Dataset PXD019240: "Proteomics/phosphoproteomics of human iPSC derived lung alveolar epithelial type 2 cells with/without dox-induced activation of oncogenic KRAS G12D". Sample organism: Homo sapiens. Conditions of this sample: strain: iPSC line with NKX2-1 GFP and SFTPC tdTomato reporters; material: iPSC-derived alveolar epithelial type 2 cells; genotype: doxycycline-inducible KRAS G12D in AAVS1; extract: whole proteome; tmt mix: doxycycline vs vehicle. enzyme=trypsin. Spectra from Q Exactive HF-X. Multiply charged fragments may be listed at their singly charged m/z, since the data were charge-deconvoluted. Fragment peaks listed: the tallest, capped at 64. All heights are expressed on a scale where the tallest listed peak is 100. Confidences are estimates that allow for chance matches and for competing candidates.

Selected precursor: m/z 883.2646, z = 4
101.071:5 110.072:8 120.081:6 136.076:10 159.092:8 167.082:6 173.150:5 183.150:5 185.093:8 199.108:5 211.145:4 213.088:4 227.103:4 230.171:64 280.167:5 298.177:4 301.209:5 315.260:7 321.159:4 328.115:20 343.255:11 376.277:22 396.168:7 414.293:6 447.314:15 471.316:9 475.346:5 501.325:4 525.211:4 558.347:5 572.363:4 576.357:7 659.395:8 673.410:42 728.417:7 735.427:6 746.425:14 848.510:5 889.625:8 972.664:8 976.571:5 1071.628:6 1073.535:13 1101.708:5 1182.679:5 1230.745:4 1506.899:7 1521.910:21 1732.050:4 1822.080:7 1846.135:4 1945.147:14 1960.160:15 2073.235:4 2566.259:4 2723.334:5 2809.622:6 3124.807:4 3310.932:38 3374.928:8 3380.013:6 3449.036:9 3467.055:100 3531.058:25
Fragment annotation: y1 +K[+229.1629] 376.277 | y2 +V 475.346 | y4 +GK[+229.1629] 889.625 | b1 +[+229.1629]-I 343.255 | b2 +Q 471.316 | b3 +T 572.363 | b4 +Y 735.427 | b5 +L 848.510 | b6 +Q 976.571 | b9 +STK[+229.1629] 1521.910 | b11 +PI 1732.050 | b13 +ID 1960.160 | b14 +L 2073.235 | y5-CH4SO 972.664 | y6-CH4SO 1101.708 | y7-CH4SO 1230.745 | y9-CH4SO 1506.899 | y13-CH4SO 1945.147 | a1 315.260 | immonium Q 101.071 | immonium Y 136.076 | tag ion 230.171
Candidate sequences:
1. [+229.1629]-IQTYLQSTK[+229.1629]PIIDLYEEM[+15.9949]GK[+229.1629]VK[+229.1629] (confidence 99%)
Formula: C150[13C]16H273N31[15N]4O45S
Theoretical neutral mass: 3529.0289 Da
Error: +0.1 ppm
Share of listed intensity explained: 35%
Protein: UMP-CMP kinase (CMPK1, P30085)
Protein's organism: Homo sapiens
Precursor neutral mass: 3529.029 Da